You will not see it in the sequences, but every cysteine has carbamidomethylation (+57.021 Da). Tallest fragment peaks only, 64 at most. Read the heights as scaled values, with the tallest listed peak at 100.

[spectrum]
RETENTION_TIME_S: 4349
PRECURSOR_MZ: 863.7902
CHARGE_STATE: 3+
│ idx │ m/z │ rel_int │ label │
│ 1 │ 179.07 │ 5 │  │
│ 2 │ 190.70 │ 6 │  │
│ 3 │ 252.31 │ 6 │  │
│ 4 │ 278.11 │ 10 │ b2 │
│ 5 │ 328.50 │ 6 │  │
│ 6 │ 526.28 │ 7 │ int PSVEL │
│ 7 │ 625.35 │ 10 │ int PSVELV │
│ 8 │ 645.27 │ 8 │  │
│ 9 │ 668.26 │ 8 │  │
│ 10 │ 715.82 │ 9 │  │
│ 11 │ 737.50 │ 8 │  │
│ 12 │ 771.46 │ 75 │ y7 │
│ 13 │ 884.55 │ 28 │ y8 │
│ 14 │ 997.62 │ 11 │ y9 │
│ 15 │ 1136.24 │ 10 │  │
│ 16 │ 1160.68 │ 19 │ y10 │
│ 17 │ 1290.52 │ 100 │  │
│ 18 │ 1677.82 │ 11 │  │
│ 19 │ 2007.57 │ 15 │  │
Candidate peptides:
#1 YNVQDRPEEQGIYILPSVELVK (prob. 60%)
Measured neutral mass: 2588.349 Da

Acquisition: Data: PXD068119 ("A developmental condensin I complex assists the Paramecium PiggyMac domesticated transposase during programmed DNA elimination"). Sample source (organism): Paramecium tetraurelia. Proteins were proteolysed with trypsin. Instrument of acquisition: timsTOF Pro 2.